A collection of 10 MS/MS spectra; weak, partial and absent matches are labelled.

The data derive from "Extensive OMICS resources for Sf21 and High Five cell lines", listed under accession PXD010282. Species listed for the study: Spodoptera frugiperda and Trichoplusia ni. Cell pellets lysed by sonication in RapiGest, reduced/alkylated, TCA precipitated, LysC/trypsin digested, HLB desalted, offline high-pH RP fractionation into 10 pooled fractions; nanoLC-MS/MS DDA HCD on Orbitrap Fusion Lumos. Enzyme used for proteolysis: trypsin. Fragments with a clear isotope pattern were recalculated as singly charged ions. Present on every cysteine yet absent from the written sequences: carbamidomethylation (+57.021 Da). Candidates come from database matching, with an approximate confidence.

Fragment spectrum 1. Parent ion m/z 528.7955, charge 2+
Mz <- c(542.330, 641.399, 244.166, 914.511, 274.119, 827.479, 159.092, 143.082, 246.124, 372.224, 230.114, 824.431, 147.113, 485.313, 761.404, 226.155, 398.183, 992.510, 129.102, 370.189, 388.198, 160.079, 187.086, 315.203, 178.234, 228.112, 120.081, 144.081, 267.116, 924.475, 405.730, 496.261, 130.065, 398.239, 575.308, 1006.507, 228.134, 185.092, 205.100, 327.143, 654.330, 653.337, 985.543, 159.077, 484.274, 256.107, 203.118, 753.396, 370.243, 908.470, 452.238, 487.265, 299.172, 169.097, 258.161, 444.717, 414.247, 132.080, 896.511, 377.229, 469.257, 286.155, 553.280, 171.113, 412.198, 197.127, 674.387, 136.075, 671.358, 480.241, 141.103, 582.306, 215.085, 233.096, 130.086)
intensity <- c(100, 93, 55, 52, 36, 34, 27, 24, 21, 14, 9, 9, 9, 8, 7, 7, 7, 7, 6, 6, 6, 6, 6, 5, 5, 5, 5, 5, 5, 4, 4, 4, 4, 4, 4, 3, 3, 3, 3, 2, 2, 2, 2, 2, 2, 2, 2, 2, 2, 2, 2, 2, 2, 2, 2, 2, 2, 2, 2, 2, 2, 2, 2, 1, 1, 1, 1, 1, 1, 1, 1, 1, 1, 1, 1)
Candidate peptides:
1. AASWVGLGAPK 99%
Mods: none
Chemical formula: C49H77N13O13
Explained intensity: 79%
From protein: Uncharacterized protein LOC113504486 (LOC113504486, A0A7E5WPF0)
Ions assigned: {"y6": 542.330, "y7": 641.399, "y2": 244.166, "y9": 914.511, "internal SW": 274.119, "y8": 827.479, "immonium W": 159.092, "b2": 143.082, "internal SW-28": 246.124, "y4": 372.224, "b3": 230.114, "y1": 147.113, "y5": 485.313, "y2-18": 226.155, "b4-18": 398.183, "y1-18": 129.102, "y3": 315.203, "y8-17^2": 405.730, "internal GLG": 228.134, "y10": 985.543, "internal AS": 159.077, "y10-18^2": 484.274, "internal SW-18": 256.107, "internal GLGA": 299.172, "internal AP": 169.097, "internal WV-28": 258.161, "y8^2": 414.247, "internal WV": 286.155, "internal GL": 171.113, "internal AP-28": 141.103, "y1-17": 130.086}

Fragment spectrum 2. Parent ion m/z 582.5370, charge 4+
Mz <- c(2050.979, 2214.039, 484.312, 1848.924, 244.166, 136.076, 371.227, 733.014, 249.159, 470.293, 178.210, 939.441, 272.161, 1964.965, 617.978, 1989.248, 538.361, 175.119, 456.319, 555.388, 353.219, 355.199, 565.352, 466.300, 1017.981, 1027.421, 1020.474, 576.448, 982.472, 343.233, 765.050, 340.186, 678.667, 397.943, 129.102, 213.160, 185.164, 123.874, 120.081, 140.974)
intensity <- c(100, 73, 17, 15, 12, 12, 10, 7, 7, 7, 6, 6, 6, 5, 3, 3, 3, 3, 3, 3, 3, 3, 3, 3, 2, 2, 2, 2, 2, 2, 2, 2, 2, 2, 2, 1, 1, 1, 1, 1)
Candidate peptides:
1. IYSDFEQIRQEIERETDR 90%
Mods: none
Chemical formula: C99H155N29O36
Explained intensity: 63%
From protein: dynamin GTPase (LOC113508433, A0A7E5X4C8)
Ions assigned: {"y16": 2050.979, "y17": 2214.039, "y14": 1848.924, "immonium Y": 136.076, "a2": 249.159, "y1": 175.119, "y15^2": 982.472, "immonium F": 120.081}

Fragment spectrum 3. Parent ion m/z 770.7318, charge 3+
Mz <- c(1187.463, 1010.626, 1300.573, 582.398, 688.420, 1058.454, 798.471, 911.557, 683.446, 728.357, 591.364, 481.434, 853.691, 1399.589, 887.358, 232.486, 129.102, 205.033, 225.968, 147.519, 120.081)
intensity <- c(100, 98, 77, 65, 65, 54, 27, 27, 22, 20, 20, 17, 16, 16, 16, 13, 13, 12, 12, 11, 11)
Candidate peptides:
1. [Gln->pyro-Glu]-QREQSTTEDEIVIDTPPLKK 90%
Mods: cyclisation to pyroglutamate on the N-terminus
Chemical formula: C99H164N26O37
Explained intensity: 46%
From protein: INO80 complex subunit B (LOC113505931, A0A7E5WUU3)
Ions assigned: {"y9": 1010.626, "b11": 1300.573, "y5": 582.398, "y7": 798.471, "y8": 911.557, "y6": 683.446, "y1-18": 129.102}

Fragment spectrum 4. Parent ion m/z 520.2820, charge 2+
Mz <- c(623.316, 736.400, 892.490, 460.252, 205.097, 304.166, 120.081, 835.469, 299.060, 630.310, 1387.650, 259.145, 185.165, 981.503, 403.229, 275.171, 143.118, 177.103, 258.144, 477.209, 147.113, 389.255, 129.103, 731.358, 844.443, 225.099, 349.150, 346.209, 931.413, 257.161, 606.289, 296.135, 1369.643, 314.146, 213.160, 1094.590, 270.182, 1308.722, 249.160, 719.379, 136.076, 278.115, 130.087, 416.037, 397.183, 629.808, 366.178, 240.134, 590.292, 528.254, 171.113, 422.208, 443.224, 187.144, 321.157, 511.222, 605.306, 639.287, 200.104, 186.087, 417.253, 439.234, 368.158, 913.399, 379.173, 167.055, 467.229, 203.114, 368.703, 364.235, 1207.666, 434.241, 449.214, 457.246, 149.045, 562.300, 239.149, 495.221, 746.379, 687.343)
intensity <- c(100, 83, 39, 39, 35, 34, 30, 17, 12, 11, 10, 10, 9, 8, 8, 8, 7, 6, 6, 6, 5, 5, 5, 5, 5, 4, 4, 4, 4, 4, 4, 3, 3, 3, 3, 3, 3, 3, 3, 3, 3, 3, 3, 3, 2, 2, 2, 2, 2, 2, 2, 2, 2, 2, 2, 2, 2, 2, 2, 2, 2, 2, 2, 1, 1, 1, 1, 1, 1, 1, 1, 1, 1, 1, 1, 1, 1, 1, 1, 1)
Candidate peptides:
1. FGVIYGGAQK 99%
Mods: none
Chemical formula: C49H74N12O13
Explained intensity: 76%
From protein: Phosphoserine aminotransferase (LOC113500574, A0A7E5W997)
Ions assigned: {"y6": 623.316, "y7": 736.400, "y9": 892.490, "y5": 460.252, "b2": 205.097, "b3": 304.166, "immonium F": 120.081, "y8": 835.469, "internal VI-28": 185.165, "y4": 403.229, "y2": 275.171, "a2": 177.103, "y2-17": 258.144, "y1": 147.113, "a4": 389.255, "y1-18": 129.103, "internal YGGA": 349.150, "y3": 346.209, "y2-18": 257.161, "y6-17": 606.289, "internal GGAQ": 314.146, "internal VI": 213.160, "internal GVI": 270.182, "y7-17": 719.379, "immonium Y": 136.076, "internal YGG": 278.115, "y1-17": 130.087, "y5-17": 443.224, "internal AQ": 200.104, "internal GGA": 186.087, "b4": 417.253, "y7^2": 368.703, "b5-18": 562.300}

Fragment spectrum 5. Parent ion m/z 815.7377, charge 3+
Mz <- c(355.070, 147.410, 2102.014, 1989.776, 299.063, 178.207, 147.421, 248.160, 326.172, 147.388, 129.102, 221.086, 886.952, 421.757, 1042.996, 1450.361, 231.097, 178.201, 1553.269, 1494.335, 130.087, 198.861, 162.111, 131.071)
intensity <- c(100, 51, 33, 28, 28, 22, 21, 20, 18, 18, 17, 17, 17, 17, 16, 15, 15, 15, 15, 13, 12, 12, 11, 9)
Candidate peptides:
1. ETIEAENKETDDIDERVPLTK 90%
Mods: none
Chemical formula: C102H169N27O42
Explained intensity: 28%
From protein: LOW QUALITY PROTEIN: zinc finger protein 800-like (LOC113506418, A0A7E5WXN9)
Ions assigned: {"y18": 2102.014, "y2": 248.160, "b3-18": 326.172, "y1-18": 129.102, "y15^2": 886.952, "y7^2": 421.757, "b2": 231.097, "y1-17": 130.087}

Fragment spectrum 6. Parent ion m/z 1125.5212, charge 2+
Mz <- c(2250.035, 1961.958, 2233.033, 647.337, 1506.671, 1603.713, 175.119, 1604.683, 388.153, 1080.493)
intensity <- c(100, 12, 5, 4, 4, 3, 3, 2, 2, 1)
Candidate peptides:
1. [Acetyl]-MDVLSRPAEEFGNDETLER 90%
Mods: acetylation on the N-terminus
Chemical formula: C94H148N26O36S
Explained intensity: 95%
Ions assigned: {"prec": 2250.035, "y17": 1961.958, "y5": 647.337, "y13": 1506.671, "b14": 1603.713, "y1": 175.119, "b3": 388.153, "y9": 1080.493}

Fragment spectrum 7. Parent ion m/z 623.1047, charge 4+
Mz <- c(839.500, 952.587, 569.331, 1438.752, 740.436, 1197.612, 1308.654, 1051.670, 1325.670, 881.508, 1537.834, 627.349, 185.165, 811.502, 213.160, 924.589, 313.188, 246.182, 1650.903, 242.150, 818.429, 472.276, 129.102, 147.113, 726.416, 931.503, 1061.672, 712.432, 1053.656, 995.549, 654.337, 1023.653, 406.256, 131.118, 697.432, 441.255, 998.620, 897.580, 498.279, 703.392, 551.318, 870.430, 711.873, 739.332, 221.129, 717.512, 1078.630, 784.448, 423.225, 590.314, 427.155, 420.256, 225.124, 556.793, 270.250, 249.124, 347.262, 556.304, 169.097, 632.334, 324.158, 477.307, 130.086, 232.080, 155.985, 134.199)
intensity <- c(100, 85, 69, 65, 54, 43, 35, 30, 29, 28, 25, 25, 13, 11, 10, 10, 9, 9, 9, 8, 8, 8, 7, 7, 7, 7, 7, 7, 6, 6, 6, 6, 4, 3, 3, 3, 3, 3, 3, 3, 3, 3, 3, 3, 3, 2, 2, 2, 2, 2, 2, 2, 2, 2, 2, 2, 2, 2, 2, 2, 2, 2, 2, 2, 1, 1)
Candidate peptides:
1. ILREDLVLVLQSDNPSKPPEVK 99%
Mods: none
Chemical formula: C111H189N29O35
Explained intensity: 89%
From protein: tRNA (cytosine(34)-C(5))-methyltransferase (LOC113494141, A0A7E5VIP3)
Ions assigned: {"b7": 839.500, "b8": 952.587, "y5": 569.331, "y13": 1438.752, "b6": 740.436, "y11": 1197.612, "y12-17": 1308.654, "b9": 1051.670, "y12": 1325.670, "y8": 881.508, "y14": 1537.834, "b5": 627.349, "internal LV-28": 185.165, "a7": 811.502, "internal LV": 213.160, "a8": 924.589, "internal PSK": 313.188, "y2": 246.182, "y15": 1650.903, "internal LQ": 242.150, "y4": 472.276, "y1-18": 129.102, "y1": 147.113, "a6": 712.432, "y9": 995.549, "y12-18^2": 654.337, "a9": 1023.653, "y6": 697.432, "y8^2": 441.255, "y9^2": 498.279, "y5-18": 551.318, "y7": 784.448, "internal PPEV": 423.225, "y11-18^2": 590.314, "b7^2": 420.256, "internal PPE": 324.158, "y1-17": 130.086}

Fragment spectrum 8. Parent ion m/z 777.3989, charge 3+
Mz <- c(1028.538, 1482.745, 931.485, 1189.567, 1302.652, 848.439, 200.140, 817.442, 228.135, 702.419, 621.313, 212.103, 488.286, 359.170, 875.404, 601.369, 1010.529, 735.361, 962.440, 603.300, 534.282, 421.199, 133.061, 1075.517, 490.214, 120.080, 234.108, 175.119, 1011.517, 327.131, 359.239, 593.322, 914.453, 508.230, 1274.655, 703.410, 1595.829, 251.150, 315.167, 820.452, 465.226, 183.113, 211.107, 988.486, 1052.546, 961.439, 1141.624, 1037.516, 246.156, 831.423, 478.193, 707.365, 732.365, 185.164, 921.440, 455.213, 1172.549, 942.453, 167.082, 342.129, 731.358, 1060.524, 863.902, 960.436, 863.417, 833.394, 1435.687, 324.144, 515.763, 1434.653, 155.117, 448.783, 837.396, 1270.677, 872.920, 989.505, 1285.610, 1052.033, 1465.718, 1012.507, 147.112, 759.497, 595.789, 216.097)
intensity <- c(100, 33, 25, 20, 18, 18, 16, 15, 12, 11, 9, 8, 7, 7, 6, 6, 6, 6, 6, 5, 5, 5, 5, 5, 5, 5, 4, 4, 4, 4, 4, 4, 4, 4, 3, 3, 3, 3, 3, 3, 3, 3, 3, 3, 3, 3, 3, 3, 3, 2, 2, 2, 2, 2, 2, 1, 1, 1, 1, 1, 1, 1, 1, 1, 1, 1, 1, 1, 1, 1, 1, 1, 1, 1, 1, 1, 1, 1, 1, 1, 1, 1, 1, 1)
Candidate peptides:
1. NLSPWHLPDELPNDTLELAR 99%
Mods: none
Chemical formula: C104H160N28O33
Explained intensity: 77%
From protein: Evolutionarily conserved signaling intermediate in Toll pathway, mitochondrial (LOC113491936, A0A7E5V9I9)
Ions assigned: {"y9": 1028.538, "y13": 1482.745, "y8": 931.485, "b10": 1189.567, "b11": 1302.652, "b7": 848.439, "a2": 200.140, "y7": 817.442, "b2": 228.135, "y6": 702.419, "internal PN": 212.103, "y4": 488.286, "y5": 601.369, "y9-18": 1010.529, "b6": 735.361, "internal PWHL": 534.282, "internal PWH": 421.199, "y1": 175.119, "y9-17": 1011.517, "internal PND": 327.131, "y3": 359.239, "y8-17": 914.453, "internal SPWH": 508.230, "a11": 1274.655, "y14": 1595.829, "internal HL": 251.150, "b3": 315.167, "a7": 820.452, "b2-17": 211.107, "y10": 1141.624, "y2": 246.156, "b7-17": 831.423, "a6": 707.365, "internal LPDE": 455.213, "b10-17": 1172.549, "internal PDE": 342.129, "b9": 1060.524, "internal WH": 324.144, "y11": 1270.677, "b11-17": 1285.610, "y18^2": 1052.033, "y13-17": 1465.718}

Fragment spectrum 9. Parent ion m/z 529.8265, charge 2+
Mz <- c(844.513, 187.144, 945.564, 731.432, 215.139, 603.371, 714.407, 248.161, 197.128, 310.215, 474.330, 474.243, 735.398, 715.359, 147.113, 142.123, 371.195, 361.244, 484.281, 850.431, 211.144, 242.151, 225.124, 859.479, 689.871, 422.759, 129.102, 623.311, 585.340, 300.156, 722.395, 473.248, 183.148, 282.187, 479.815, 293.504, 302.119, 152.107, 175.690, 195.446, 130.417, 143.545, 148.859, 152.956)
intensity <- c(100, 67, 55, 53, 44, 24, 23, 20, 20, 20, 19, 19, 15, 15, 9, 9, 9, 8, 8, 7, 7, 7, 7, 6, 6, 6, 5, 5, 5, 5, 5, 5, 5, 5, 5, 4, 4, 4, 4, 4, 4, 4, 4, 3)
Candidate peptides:
1. LTLQELLTK 99%
Mods: none
Chemical formula: C48H87N11O15
Explained intensity: 74%
Ions assigned: {"y7": 844.513, "a2": 187.144, "y8": 945.564, "y6": 731.432, "b2": 215.139, "y5": 603.371, "y6-17": 714.407, "y2": 248.161, "b2-18": 197.128, "b3-18": 310.215, "y4": 474.330, "y1": 147.113, "internal LQE": 371.195, "y3": 361.244, "internal LQ": 242.151, "y7^2": 422.759, "y1-18": 129.102}

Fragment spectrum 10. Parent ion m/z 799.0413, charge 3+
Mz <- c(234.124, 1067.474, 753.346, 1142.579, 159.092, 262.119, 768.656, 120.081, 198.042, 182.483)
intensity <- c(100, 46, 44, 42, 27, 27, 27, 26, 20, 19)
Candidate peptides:
1. NFVQRPVWDWGEQFSEQDK 60%
2. something else 40%
Ions assigned: {"a2": 234.124, "y9": 1067.474, "y6": 753.346, "b9": 1142.579, "immonium W": 159.092, "b2": 262.119, "immonium F": 120.081}